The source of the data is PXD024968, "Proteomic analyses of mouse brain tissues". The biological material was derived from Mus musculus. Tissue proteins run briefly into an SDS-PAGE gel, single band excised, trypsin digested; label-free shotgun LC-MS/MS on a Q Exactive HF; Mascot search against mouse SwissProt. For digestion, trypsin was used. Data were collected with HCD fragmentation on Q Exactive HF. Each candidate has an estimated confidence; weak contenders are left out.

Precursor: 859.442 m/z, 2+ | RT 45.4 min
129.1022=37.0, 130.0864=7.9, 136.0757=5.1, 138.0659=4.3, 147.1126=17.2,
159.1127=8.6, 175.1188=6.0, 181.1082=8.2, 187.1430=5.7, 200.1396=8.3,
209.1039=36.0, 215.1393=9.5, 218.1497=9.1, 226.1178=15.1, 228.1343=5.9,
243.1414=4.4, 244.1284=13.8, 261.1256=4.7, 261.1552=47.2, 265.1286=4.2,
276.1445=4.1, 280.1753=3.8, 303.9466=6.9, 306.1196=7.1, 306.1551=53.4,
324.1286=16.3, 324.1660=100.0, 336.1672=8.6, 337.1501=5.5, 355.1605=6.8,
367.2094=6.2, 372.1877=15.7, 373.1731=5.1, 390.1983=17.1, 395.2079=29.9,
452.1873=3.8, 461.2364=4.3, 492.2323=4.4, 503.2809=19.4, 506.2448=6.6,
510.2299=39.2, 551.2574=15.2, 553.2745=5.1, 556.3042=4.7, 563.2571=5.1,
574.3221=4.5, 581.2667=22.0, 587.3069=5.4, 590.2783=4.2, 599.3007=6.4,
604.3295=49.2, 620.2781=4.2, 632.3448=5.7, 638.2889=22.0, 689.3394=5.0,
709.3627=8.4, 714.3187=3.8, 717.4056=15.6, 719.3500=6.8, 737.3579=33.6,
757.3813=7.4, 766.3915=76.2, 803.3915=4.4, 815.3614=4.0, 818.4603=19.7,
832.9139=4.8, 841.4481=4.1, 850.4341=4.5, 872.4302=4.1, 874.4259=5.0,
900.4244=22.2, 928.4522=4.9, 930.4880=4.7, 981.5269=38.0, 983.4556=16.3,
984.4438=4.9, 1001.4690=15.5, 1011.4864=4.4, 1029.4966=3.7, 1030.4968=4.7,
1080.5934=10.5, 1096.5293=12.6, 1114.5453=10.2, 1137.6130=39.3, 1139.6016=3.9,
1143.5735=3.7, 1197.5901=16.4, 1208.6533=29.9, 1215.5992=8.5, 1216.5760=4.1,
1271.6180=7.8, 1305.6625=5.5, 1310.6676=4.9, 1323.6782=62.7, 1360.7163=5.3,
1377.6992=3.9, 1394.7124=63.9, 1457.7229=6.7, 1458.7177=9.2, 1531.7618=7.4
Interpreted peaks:
mz,ion
147.1126,y1
261.1552,y2
390.1983,y3
503.2809,y4
604.3295,y5
818.4603,y7
981.5269,y8
1080.5934,y9
1137.6130,y10
1208.6533,y11
1323.6782,y12
1394.7124,y13
1531.7618,y14
766.3915,y14^2+
324.1660,b3
395.2079,b4
510.2299,b5
581.2667,b6
638.2889,b7
737.3579,b8
900.4244,b9
1001.4690,b10
1114.5453,b11
1215.5992,b12
1457.7229,b14
129.1022,y1-18
130.0864,y1-17
244.1284,y2-17
372.1877,y3-18
373.1731,y3-17
587.3069,y5-17
1305.6625,y12-18
1377.6992,y13-17
757.3813,y14-18^2+
306.1551,b3-18
563.2571,b6-18
620.2781,b7-18
719.3500,b8-18
983.4556,b10-18
492.2323,b10-18^2+
1197.5901,b12-18
599.3007,b12-18^2+
1310.6676,b13-18
159.1127,a2
367.2094,a4
553.2745,a6
709.3627,a8
872.4302,a9
850.4341,precursor-18^2+
181.1082,internal HA-28
187.1430,internal TI-28
209.1039,internal HA
215.1393,internal TI
228.1343,internal AGV
324.1286,internal HAD
136.0757,imm Y
1458.7177,b14 iso1
Interpretation: SVHADAGVYTITLENK
Estimated confidence: 0.99
PTMs: none
Elemental formula: C75H120N20O26
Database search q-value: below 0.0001
From protein: Titin (Ttn, A2ASS6)
Position in protein: 16238-16253
Taxon: Mus musculus
Precursor neutral mass: 1716.869 Da
Order not fixed by the main ion series: S1-V2